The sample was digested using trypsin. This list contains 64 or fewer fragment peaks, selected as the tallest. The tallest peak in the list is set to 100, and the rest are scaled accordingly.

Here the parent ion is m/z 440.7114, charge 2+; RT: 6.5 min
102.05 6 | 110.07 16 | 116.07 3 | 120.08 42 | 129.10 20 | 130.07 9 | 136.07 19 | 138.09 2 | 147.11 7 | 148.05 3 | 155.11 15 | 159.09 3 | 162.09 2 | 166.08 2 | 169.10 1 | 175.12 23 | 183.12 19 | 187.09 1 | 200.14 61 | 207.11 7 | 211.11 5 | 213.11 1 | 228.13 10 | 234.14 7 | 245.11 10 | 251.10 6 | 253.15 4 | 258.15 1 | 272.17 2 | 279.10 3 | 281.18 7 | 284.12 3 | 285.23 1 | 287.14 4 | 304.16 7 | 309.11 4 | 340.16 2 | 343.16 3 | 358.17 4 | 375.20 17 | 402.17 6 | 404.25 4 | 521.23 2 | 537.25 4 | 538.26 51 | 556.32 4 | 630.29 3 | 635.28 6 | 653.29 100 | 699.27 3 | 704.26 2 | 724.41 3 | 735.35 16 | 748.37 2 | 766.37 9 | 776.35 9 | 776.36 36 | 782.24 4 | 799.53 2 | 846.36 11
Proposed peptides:
* NLDYAER: near certain
Chemical formula: C37H57N11O14
Theoretical neutral mass: 879.4086 Da
Mass error: -0.5 ppm
Neutral mass: 879.408 Da
Ion assignments:
175.12	y1
304.16	y2
375.20	y3
538.26	y4
653.29	y5
766.37	y6
228.13	b2
343.16	b3
287.14	y2-NH3
358.17	y3-NH3
521.23	y4-NH3
635.28	y5-H2O
748.37	y6-H2O
211.11	b2-NH3
200.14	a2
251.10	int. DY-CO
279.10	int. DY
102.05	E immonium
136.07	Y immonium